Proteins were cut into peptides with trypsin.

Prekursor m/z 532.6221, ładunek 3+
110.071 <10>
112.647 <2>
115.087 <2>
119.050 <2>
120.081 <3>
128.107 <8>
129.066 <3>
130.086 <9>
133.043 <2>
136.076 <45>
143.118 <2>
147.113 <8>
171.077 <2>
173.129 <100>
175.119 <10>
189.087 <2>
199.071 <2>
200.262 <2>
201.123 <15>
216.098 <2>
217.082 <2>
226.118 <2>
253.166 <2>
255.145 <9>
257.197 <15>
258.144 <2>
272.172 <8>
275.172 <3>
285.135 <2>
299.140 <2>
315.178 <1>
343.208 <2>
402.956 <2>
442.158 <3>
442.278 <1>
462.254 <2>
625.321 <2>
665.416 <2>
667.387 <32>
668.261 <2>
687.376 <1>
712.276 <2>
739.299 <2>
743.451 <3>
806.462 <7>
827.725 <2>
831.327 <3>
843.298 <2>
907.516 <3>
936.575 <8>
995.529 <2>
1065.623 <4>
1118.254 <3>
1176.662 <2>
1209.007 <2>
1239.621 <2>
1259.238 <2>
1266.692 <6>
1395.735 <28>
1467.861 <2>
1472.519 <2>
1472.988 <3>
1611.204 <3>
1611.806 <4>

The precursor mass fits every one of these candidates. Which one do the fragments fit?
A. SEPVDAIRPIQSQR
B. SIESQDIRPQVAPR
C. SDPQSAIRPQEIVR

B
The counts of b and y ions that match are 2 for A, 9 for B and 1 for C.

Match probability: 99%
Assigned peaks: 173.13: a2, 667.39: y6, 1395.74: y12, 201.12: b2, 175.12: y1, 255.15: y2-NH3, 272.17: y2, 936.58: y8, 806.46: y7-NH3, 1266.69: y11, 216.10: int(SQ), 343.21: y3, 189.09: int(ES-CO), 199.07: int(ES-H2O), 217.08: int(ES), 226.12: int(PQ), 442.28: y4